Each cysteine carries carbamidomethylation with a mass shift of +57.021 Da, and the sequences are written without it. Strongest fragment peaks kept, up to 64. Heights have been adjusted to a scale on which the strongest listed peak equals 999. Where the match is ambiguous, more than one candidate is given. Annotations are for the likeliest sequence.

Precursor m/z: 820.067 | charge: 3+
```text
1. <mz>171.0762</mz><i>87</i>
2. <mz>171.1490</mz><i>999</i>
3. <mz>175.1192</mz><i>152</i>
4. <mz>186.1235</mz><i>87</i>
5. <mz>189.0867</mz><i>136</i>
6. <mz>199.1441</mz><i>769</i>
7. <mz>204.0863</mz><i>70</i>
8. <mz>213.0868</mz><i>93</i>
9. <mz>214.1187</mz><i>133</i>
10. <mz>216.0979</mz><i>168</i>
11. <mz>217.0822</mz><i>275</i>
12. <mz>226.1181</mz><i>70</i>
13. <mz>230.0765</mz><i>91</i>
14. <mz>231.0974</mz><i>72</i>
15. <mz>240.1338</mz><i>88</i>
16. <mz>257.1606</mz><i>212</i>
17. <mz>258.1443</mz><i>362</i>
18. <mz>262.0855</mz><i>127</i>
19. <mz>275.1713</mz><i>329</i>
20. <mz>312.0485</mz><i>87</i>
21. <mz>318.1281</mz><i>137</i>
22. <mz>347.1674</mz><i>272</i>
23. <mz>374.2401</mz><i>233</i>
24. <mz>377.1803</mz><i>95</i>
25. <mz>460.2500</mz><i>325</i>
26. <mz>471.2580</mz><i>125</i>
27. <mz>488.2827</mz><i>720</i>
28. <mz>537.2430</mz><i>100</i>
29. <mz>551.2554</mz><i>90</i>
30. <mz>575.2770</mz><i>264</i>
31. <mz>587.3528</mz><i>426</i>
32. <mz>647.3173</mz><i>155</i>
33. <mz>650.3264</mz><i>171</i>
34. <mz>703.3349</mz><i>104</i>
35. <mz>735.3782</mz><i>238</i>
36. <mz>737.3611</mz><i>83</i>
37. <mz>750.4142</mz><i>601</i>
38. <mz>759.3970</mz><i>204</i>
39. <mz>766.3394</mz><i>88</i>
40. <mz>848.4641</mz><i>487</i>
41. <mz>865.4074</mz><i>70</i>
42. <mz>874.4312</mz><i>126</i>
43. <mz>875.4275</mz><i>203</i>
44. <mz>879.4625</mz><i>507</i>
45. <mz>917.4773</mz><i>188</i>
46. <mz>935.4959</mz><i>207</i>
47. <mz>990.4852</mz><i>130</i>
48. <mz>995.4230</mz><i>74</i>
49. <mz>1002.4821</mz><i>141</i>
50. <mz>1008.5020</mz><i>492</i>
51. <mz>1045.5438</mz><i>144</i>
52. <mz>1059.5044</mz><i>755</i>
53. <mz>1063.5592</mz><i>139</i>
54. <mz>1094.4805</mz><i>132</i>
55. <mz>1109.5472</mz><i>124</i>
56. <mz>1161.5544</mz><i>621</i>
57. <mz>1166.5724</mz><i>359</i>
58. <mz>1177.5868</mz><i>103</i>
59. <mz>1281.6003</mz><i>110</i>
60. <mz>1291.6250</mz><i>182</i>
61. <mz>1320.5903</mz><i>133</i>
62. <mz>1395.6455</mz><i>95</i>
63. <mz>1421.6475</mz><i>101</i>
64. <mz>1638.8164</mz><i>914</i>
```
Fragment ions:
  275.1713 y2+
  374.2401 y3+
  488.2827 y4+
  587.3528 y5+
  750.4142 y6+
  879.4625 y7+
  1008.5020 y8+
  1109.5472 y9+
  1166.5724 y10+
  1281.6003 y11+
  1395.6455 y12+
  199.1441 b2+
  735.3782 b7+
  848.4641 b8+
  935.4959 b9+
  1063.5592 b10+
  1177.5868 b11+
  257.1606 y2-H2O+
  258.1443 y2-NH3+
  471.2580 y4-NH3+
  990.4852 y8-H2O+
  575.2770 y10-NH3++
  917.4773 b9-H2O+
  1045.5438 b10-H2O+
  171.1490 a2+
  186.1235 int. VN-CO
  213.0868 int. TE-H2O
  214.1187 int. VN
  216.0979 int. SQ
  230.0765 int. ND
  231.0974 int. TE
  377.1803 int. YVN
Candidates:
1) VVVGEHNLSQNDGTEQ[+0.9840]YVNVQK (confidence 99%)
Chemical formula: C104H164N30O39 | Theoretical neutral mass: 2457.1772 Da | Share of listed intensity explained: 59% | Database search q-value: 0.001 | From protein: Chymotrypsin-like elastase family member 1 (Cela1, Q91X79) | Location: 81-102 | Order taken from the database: V3-N7, Q21-K22

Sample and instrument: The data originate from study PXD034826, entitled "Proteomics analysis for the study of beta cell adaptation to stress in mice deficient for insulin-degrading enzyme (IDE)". Species sampled: Mus musculus. Recorded for this sample: strain: NOD; material: pancreatic islets. Proteins were digested with trypsin. Instrument = timsTOF. Charge deconvolution was applied to those fragments whose charge was readable.